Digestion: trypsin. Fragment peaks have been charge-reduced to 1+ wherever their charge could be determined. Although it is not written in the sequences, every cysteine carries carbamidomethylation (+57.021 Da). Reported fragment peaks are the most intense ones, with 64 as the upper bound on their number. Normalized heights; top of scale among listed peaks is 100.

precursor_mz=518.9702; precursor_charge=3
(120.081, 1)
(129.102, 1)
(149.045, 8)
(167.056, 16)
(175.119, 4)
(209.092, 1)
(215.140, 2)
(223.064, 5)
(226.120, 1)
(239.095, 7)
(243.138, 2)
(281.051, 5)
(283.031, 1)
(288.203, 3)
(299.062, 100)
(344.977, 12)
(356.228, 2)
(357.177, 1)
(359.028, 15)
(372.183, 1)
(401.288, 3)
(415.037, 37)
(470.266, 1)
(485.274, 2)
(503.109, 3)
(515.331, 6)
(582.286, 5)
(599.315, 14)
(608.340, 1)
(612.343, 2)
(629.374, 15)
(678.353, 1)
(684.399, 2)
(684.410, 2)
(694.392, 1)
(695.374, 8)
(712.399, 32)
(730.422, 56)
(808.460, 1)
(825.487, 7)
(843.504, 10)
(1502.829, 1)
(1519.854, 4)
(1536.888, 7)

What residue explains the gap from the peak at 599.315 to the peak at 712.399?
The gap is 113.084, which matches leucine or isoleucine (L/I), residue mass 113.084.

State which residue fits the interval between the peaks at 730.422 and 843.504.
Delta = 113.082; match: leucine or isoleucine (L/I) (residue mass 113.084).

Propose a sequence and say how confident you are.
* NKLENLLTNNLIR - 0.99

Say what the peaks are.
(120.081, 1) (none)
(129.102, 1) (none)
(149.045, 8) (none)
(167.056, 16) (none)
(175.119, 4) (y(1))
(209.092, 1) (none)
(215.140, 2) (int LT)
(223.064, 5) (none)
(226.120, 1) (b(2)-NH3)
(239.095, 7) (none)
(243.138, 2) (b(4)++)
(281.051, 5) (none)
(283.031, 1) (none)
(288.203, 3) (y(2))
(299.062, 100) (none)
(344.977, 12) (none)
(356.228, 2) (b(3))
(357.177, 1) (int LEN)
(359.028, 15) (none)
(372.183, 1) (none)
(401.288, 3) (y(3))
(415.037, 37) (none)
(470.266, 1) (none)
(485.274, 2) (b(4))
(503.109, 3) (none)
(515.331, 6) (y(4))
(582.286, 5) (b(5)-NH3)
(599.315, 14) (b(5))
(608.340, 1) (none)
(612.343, 2) (y(5)-NH3)
(629.374, 15) (y(5))
(678.353, 1) (none)
(684.399, 2) (none)
(684.410, 2) (a(6))
(694.392, 1) (b(6)-H2O)
(695.374, 8) (b(6)-NH3)
(712.399, 32) (b(6))
(730.422, 56) (y(6))
(808.460, 1) (b(7)-NH3)
(825.487, 7) (b(7))
(843.504, 10) (y(7))
(1502.829, 1) (none)
(1519.854, 4) (none)
(1536.888, 7) (none)

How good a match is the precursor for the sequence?
Theoretical m/z = 518.9703, thus error = -0.1 ppm.